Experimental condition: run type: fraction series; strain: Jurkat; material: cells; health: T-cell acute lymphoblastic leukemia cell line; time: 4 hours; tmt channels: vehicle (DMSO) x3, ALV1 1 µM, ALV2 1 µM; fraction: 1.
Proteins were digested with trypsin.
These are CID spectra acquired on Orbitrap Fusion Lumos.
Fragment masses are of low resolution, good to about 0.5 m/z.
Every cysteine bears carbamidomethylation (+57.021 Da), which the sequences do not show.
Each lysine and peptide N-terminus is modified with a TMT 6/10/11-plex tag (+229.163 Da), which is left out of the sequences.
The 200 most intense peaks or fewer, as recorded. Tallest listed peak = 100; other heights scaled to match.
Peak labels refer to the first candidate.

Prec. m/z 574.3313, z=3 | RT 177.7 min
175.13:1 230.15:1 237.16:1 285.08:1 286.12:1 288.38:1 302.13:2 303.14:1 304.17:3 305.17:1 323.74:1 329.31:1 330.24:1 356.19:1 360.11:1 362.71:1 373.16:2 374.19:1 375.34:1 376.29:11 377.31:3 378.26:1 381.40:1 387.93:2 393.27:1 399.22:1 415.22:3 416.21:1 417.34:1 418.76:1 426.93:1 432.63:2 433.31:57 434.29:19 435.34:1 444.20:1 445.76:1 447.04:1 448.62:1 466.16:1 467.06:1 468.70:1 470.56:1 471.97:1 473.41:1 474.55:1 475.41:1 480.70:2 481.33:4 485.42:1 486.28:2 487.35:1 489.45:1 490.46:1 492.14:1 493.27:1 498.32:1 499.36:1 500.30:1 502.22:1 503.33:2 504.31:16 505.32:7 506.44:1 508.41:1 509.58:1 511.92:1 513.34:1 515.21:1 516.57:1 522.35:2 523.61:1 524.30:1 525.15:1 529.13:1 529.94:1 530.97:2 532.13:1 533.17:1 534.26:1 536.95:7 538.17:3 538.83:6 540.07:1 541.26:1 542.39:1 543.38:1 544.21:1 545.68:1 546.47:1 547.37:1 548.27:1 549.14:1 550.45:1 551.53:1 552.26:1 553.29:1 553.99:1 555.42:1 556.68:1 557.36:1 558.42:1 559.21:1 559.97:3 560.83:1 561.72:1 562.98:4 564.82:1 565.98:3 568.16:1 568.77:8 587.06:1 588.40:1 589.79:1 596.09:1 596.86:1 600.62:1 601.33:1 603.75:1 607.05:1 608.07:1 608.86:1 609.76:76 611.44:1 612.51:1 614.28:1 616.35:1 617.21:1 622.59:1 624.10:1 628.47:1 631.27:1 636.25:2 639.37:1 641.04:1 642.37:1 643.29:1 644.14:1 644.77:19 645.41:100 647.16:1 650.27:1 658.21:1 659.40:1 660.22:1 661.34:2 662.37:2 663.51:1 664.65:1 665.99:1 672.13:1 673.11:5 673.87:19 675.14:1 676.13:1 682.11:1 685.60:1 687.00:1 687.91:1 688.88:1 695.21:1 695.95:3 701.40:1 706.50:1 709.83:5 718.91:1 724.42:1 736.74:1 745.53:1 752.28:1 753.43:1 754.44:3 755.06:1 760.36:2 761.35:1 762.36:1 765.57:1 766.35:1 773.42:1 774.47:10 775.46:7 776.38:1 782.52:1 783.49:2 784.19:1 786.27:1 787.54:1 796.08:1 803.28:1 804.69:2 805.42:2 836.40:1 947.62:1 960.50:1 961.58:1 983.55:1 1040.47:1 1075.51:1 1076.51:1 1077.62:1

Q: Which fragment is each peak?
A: [(376.29, "y1 +K"), (433.31, "y2 +G"), (504.31, "y3 +A"), (774.47, "b5"), (480.70, "b6²⁺ +W"), (609.76, "b9²⁺ +DAA"), (415.22, "y2-H2O"), (644.77, "b10²⁺ or y10²⁺"), (568.77, "prec-H2O³⁺"), (377.31, "y1 isotope"), (416.21, "y2-H2O isotope")]

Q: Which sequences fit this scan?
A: GFVQIWDAAAGK - 99%

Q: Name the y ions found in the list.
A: y1, y2 and y3.

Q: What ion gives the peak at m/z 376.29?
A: You are looking at y1 at m/z 376.29, which corresponds to the last residue (K), charge 1+.

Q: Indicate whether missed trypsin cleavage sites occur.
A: It has none.